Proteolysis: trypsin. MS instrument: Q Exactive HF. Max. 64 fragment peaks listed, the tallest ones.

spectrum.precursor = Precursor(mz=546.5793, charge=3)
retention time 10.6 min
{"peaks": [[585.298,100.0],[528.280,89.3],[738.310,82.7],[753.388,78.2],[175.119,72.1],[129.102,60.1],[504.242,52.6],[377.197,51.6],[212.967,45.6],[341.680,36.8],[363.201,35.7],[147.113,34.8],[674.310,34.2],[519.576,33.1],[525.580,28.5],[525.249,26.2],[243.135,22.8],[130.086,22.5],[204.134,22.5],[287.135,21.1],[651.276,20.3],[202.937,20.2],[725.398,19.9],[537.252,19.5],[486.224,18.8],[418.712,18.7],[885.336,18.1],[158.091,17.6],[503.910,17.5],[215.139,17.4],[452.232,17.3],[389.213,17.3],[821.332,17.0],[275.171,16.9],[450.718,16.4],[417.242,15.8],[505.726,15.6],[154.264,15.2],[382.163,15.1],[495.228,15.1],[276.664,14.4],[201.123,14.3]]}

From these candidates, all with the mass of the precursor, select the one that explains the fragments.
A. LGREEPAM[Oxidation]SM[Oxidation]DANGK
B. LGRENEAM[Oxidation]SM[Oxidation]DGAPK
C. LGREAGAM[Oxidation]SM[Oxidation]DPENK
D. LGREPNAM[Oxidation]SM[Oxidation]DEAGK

Answer: A (LGREEPAM[Oxidation]SM[Oxidation]DANGK). How many b and y ions does each candidate match? 12 for A, 1 for B, 1 for C and 3 for D.

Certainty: 99%
Ions assigned: 129.102 [y1-H2O]; 130.086 [y1-NH3]; 147.113 [y1]; 204.134 [y2]; 341.680 [b6^2+]; 377.197 [b7^2+]; 389.213 [y4]; 450.718 [b8^2+]; 504.242 [y5]; 525.249 [precursor-CH4SO^3+]; 525.580 [precursor-CH4SO^3+ M+1]; 585.298 [b5]; 651.276 [y6]; 674.310 [y7-CH4SO]; 725.398 [a7]; 738.310 [y7]; 753.388 [b7]; 885.336 [y8]